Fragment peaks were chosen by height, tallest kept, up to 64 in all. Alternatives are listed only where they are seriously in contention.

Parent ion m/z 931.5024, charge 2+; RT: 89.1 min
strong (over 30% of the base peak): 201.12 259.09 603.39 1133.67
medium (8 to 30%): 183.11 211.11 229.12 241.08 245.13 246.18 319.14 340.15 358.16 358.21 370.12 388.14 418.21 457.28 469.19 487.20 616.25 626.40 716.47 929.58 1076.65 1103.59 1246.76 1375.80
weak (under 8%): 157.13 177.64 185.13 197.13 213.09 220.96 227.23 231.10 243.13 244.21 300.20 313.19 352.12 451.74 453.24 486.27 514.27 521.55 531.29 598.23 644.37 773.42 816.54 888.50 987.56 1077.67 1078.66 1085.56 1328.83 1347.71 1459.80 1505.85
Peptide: EVEEEIGFNVLPFLVK (0.99)
Molecular formula: C88H136N18O26
Calculated monoisotopic mass: 1860.9873 Da
Error: +1.6 ppm
Share of listed intensity explained: 75%
Organism: Entamoeba histolytica
Observed mass: 1860.990 Da
Fragment ions: y2 = 246.18, y5 = 603.39, y6 = 716.47, y8 = 929.58, y9 = 1076.65, y10 = 1133.67, y11 = 1246.76, y12 = 1375.80, b2 = 229.12, b3 = 358.16, b4 = 487.20, b5 = 616.25, b2-H2O = 211.11, b3-H2O = 340.15, b4-H2O = 469.19, b5-H2O = 598.23, a2 = 201.12, EE-CO internal = 231.10, EE-H2O internal = 241.08, EI internal = 243.13, PF internal = 245.13, EE internal = 259.09, GFN internal = 319.14, LPF internal = 358.21, EEE-H2O internal = 370.12, EEE internal = 388.14, GFNV internal = 418.21, VLPF internal = 457.28

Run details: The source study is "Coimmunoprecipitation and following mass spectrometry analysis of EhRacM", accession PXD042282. The sample under study is from Entamoeba histolytica HM-1:IMSS. Conditions of this sample: strain: HM-1:IMSS; material: trophozoites; genotype: HA-EhRacM overexpression; treatment: DSP crosslinking; medium: BIS medium; extract: anti-HA co-immunoprecipitation eluate. The protease here was trypsin. Instrument | Orbitrap Fusion Lumos.